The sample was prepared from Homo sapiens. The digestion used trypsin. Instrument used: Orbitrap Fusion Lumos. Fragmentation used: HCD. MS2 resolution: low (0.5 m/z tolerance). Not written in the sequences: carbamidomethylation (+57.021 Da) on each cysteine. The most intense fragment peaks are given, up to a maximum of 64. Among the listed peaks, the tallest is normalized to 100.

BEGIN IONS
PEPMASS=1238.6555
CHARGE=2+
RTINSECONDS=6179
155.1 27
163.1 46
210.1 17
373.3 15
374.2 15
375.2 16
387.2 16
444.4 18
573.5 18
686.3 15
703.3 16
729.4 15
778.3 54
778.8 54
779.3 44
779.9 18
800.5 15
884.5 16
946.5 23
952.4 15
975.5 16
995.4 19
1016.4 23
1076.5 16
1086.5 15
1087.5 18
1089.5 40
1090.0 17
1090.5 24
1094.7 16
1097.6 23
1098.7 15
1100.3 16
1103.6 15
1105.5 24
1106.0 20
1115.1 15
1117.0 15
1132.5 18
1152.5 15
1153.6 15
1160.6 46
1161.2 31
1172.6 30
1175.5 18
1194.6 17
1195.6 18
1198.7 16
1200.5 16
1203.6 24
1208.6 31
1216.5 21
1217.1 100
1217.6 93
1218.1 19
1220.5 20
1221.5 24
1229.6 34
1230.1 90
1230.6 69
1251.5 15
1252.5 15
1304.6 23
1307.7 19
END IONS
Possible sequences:
1. [Carbamyl]-LSMSQLNEKETPFELIEALLK, probability 75%
Observed mass: 2475.296 Da
Matched peaks:
- 373.3: y3
- 444.4: y4
- 573.5: y5
- 1172.6: y10
- 1160.6: y20 2+
- 375.2: b3
- 703.3: b6
- 946.5: b8
- 1203.6: b10
- 1304.6: b11
- 800.5: b7-NH3
- 686.3: b6-NH3 or y6
- 1230.1: prec-H2O 2+
- 1230.6: prec-NH3 2+